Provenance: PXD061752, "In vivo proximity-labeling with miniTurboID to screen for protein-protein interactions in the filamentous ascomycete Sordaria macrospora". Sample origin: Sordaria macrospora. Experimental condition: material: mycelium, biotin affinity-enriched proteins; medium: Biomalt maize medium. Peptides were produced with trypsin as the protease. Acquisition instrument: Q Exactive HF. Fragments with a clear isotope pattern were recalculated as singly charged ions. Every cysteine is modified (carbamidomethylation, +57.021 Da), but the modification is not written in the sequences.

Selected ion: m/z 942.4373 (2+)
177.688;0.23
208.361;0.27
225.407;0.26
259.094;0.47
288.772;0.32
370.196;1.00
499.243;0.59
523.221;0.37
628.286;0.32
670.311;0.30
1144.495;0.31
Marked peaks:
| m/z | ion |
|---|---|
| 523.221 | y4 |
| 370.196 | b3 |
| 499.243 | b4 |
| 628.286 | b5 |
| 259.094 | int(EE) |
Possible peptides:
1. (+27.99)-DLLEEIEGSSLFTSCR (prob. 0.40)
Observed mass: 1882.860 Da